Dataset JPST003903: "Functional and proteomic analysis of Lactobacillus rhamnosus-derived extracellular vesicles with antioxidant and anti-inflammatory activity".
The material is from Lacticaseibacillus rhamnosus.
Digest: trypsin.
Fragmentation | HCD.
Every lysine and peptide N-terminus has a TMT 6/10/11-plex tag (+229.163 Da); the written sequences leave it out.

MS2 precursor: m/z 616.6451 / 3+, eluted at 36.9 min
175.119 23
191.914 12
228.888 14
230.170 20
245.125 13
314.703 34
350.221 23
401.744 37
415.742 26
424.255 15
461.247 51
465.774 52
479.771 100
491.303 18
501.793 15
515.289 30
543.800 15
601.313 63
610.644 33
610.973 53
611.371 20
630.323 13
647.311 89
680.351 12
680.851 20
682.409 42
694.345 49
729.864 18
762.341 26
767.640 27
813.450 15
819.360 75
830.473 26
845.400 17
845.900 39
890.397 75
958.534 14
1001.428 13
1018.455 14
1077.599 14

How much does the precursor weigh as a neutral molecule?
Evaluating 3 × (m/z − 1.00728) gives 1846.913 Da.

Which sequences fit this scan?
RLEAMQAGDGEAQSR
P(correct): 99%
Alternative assignments: nothing close

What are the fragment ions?
175.119 y1 | 461.247 y4 | 647.311 y6 | 762.341 y7 | 819.360 y8 | 890.397 y9 | 1018.455 y10 | 314.703 b3++ | 350.221 b4++ | 830.473 b5 | 415.742 b5++ | 958.534 b6 | 479.771 b6++ | 515.289 b7++ | 543.800 b8++ | 601.313 b9++ | 694.345 b11++ | 729.864 b12++ | 245.125 y2-NH3 | 1001.428 y10-NH3 | 611.371 b3-NH3 | 682.409 b4-NH3 | 813.450 b5-NH3 | 610.644 p-H2O+++ | 610.973 p-NH3+++ | 230.170 tag ion